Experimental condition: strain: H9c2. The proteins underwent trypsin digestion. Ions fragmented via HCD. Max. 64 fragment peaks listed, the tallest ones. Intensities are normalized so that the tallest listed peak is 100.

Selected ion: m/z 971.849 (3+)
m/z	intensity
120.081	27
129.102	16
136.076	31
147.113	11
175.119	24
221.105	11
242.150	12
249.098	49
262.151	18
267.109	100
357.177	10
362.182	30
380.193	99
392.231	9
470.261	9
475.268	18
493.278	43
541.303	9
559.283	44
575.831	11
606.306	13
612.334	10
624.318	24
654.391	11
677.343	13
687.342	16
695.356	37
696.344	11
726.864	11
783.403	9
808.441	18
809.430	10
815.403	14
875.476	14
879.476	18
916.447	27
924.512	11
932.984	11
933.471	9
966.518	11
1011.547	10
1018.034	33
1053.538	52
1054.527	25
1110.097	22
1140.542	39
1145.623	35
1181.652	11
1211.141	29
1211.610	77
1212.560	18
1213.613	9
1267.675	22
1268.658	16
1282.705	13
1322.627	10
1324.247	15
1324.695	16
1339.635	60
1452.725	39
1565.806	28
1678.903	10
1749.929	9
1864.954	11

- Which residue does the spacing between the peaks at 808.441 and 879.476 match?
  Subtraction gives 71.035, which matches the residue mass of alanine (A) (71.037).

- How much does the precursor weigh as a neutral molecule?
  2912.525 Da = 3 × (m/z − 1.00728).

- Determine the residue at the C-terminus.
  The residue is arginine (R).

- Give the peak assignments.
  y1 at 175.12, y2 at 262.15, y5 at 559.28, y6 at 687.34, y7 at 815.40, y8 at 916.45, y10 at 1140.54, y12 at 1339.64, y13 at 1452.73, y13++ at 726.86, y14 at 1565.81, y14++ at 783.40, y15 at 1678.90, y16 at 1749.93, y16++ at 875.48, y17 at 1864.95, y17++ at 932.98, y19++ at 1018.03, y21++ at 1110.10, y22++ at 1145.62, y23++ at 1211.14, y24++ at 1267.68, b2 at 267.11, b3 at 380.19, b4 at 493.28, b5 at 624.32, b6 at 695.36, b7 at 808.44, b8 at 879.48, b2-H2O at 249.10, b3-H2O at 362.18, b4-H2O at 475.27, b5-H2O at 606.31, b6-H2O at 677.34, internal-IQ at 242.15, internal-AGID at 357.18

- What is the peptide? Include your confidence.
  1. EHLLMALAGIDALLIQASHTQQPAESR (prob. 99%)

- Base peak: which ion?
  m/z 267.109 corresponds to b2, i.e. the first 2 residues (EH), charge 1+.

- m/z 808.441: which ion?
  m/z 808.441 is identified as b7, representing the first 7 residues (EHLLMAL), charge 1+.

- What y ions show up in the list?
  y1, y2, y5, y6, y7, y8, y10, y12, y13, y14, y15, y16, y17, y19, y21, y22, y23 and y24.